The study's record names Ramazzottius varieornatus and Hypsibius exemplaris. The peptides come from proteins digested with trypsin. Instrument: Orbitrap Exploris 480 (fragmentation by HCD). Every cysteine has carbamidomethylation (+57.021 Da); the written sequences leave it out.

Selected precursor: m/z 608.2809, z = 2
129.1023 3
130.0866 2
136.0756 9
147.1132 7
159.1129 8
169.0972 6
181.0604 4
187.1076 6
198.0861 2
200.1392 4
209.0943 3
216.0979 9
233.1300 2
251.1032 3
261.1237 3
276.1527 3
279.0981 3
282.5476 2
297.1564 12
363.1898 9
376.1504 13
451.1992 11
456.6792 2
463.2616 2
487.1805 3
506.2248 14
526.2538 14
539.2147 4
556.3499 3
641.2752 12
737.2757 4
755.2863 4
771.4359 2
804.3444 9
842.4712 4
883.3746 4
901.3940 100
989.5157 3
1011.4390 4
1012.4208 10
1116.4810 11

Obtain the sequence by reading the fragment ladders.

The precursor appears at m/z 608.2809 with charge 2+; its neutral mass is 1214.547 Da.

y fragments, read from the C-terminus, starting with one water and one proton (19.018):
y1 147.1132: +128.0954 = K
y2 276.1527: +129.0395 = E
y3 363.1898: +87.0371 = S
y4 526.2538: +163.0640 = Y
y5 641.2752: +115.0214 = D
y6 804.3444: +163.0692 = Y
y7 901.3940: +97.0496 = P
y9 1116.4810: +215.0870 = possibly N + T, or Q + S
From: last y ion; to: whole peptide (MH+); difference: 99.07 = V

Reading, N- to C-terminus: V<215.0870>PYDYSEK (unresolved stretches are given as masses).

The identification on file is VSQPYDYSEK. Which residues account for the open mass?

215.0870 = SQ (calculated 215.091)
Total: 1214.546 Da calculated, 1214.547 Da from the precursor.

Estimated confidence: 99%
Peak labels: 901.3940 is y7; 506.2248 is y8-18(2+); 526.2538 is y4; 376.1504 is PYD internal; 297.1564 is b3-18; 641.2752 is y5; 451.1992 is y7(2+); 1116.4810 is y9; 1012.4208 is y8-17; 804.3444 is y6; 363.1898 is y3; 216.0979 is SQ internal; 136.0756 is immonium Y; 159.1129 is a2; 147.1132 is y1; 187.1076 is b2; 169.0972 is b2-18; 755.2863 is PYDYSE internal; 883.3746 is y7-18; 539.2147 is PYDY internal; 1011.4390 is y8-18; 251.1032 is YS internal; 129.1023 is y1-18; 276.1527 is y2; 279.0981 is YD internal; 261.1237 is PY internal; 233.1300 is PY-28 internal; 130.0866 is y1-17; 198.0861 is SQ-18 internal